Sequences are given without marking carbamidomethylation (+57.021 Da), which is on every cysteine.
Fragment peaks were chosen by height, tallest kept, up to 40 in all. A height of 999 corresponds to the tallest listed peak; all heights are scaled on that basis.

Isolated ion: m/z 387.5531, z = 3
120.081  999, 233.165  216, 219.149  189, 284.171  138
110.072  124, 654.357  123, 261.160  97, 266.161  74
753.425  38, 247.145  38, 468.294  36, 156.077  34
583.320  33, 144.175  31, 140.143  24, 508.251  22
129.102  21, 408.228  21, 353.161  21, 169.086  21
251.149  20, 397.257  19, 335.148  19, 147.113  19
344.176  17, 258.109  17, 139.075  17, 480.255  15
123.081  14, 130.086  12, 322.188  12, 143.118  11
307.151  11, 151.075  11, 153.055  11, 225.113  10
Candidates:
1. FLFVADAIHK - 0.99
Modifications: none; Molecular formula: C57H85N13O13; Calculated monoisotopic mass: 1159.6390 Da; Backbone bonds with an ion: 8 of 9; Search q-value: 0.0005; Species: Synechococcus elongatus; Residues whose order the peaks leave open: F1-L2
Assigned peaks:
y(1)+ 147.113
y(2)+ 284.171
y(3)+ 397.257
y(4)+ 468.294
y(5)+ 583.320
y(6)+ 654.357
y(7)+ 753.425
b(2)+ 261.160
b(3)+ 408.228
y(1)-H2O+ 129.102
y(1)-NH3+ 130.086
y(2)-H2O+ 266.161
a(2)+ 233.165
internal-FV-CO 219.149
internal-FV 247.145
internal-IH 251.149
internal-ADA 258.109
internal-AIH 322.188
H immonium 110.072
F immonium 120.081

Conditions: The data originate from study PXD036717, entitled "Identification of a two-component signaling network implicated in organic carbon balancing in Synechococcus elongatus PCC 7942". This one is from Synechococcus elongatus PCC 7942 = FACHB-805. Conditions of this sample: strain: PCC 7942; material: cells; genotype: sucrose export strain (CscB-SPS); extract: streptavidin-enriched biotinylated proteins; comparison: RpaA-APEX2 bait versus parent strain without fusion. Enzymatic digestion was performed using trypsin. The data come from Q Exactive. Note that fragments of known charge are reported as if singly charged.